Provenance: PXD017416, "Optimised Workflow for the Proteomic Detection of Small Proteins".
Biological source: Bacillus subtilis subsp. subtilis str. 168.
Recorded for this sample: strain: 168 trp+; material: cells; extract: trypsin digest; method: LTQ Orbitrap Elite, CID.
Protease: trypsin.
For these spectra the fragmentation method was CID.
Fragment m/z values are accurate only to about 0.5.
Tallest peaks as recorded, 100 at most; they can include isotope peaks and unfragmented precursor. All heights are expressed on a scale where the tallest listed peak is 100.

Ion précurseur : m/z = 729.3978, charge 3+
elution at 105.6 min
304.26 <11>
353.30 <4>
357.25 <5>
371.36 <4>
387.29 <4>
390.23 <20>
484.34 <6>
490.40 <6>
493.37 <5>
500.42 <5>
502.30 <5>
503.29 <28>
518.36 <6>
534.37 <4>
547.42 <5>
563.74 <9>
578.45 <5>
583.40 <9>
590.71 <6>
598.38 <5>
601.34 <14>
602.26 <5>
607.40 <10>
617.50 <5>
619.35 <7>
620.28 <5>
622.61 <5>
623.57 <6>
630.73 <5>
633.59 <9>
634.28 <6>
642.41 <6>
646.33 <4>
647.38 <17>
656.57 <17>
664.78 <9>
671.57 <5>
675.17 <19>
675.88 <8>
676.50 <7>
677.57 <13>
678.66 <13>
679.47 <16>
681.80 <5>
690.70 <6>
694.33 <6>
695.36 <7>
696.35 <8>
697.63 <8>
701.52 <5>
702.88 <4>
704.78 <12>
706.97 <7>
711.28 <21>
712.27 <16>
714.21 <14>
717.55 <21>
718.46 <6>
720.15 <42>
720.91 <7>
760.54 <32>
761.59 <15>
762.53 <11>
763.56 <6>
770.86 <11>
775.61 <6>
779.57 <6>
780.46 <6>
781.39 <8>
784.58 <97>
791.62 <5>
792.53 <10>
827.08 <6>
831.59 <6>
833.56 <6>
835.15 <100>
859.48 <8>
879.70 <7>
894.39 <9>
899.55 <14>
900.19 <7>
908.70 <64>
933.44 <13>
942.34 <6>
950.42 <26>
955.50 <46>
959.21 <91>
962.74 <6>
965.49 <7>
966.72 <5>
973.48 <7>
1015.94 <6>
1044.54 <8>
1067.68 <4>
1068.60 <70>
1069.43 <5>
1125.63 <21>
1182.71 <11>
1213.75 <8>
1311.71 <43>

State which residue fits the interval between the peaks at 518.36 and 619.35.
The spacing of 100.99 matches threonine (T), whose residue mass is 101.05.

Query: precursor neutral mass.
Computed: 2185.172 Da. Method: (m/z − 1.00728) × 3.

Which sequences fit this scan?
VGITFTPLRPSGTVIIDDER
Confidence: very high, 99%

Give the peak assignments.
304.26 y2 | 647.38 y5 | 760.54 y6 | 859.48 y7 | 679.47 y12^2 | 784.58 y14^2 | 835.15 y15^2 | 908.70 y16^2 | 959.21 y17^2 | 677.57 y18^3 | 1044.54 y19^2 | 371.36 b4 | 518.36 b5 | 619.35 b6 | 664.78 b13^2 | 714.21 b14^2 | 770.86 b15^2 | 899.55 y16-H2O^2 | 353.30 b4-H2O | 601.34 y11^2 or b6-H2O | 761.59 y6+i

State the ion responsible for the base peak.
Peak m/z 835.15 -> y15^2: the last 15 residues (TPLRPSGTVIIDDER), charge 2+.

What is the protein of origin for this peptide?
Membrane protein NfeD1b (nfeD1, P54465), residues 387 to 406.